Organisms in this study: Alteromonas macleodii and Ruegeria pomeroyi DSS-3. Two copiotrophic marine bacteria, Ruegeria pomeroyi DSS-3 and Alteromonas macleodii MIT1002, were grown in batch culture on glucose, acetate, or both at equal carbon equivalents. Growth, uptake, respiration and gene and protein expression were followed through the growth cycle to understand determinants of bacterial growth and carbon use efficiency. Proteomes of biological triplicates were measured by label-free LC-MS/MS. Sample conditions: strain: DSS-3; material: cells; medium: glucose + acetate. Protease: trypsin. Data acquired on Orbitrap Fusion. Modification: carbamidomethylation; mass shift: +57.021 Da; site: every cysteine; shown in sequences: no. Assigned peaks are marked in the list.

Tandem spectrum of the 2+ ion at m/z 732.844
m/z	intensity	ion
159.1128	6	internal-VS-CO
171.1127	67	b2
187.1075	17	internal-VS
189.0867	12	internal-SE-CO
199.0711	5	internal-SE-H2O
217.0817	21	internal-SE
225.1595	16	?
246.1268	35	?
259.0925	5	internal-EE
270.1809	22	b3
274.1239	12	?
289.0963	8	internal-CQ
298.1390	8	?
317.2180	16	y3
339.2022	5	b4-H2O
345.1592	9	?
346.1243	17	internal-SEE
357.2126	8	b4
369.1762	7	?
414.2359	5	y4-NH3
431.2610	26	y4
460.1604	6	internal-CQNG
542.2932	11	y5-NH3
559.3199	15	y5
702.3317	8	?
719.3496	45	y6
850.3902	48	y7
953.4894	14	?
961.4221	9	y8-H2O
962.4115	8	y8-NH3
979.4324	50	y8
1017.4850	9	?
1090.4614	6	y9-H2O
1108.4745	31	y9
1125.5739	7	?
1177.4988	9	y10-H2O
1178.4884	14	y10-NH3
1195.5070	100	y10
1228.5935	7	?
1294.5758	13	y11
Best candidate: GLVSEEMCQNGIK (near certain, 99%)
Modifications: only the fixed ones
Theoretical neutral mass: 1463.6749 Da
From protein: Glutathione reductase (gor, Q5LTT4)
Location: 213-225
Taxon: Ruegeria pomeroyi
Observed mass: 1463.673 Da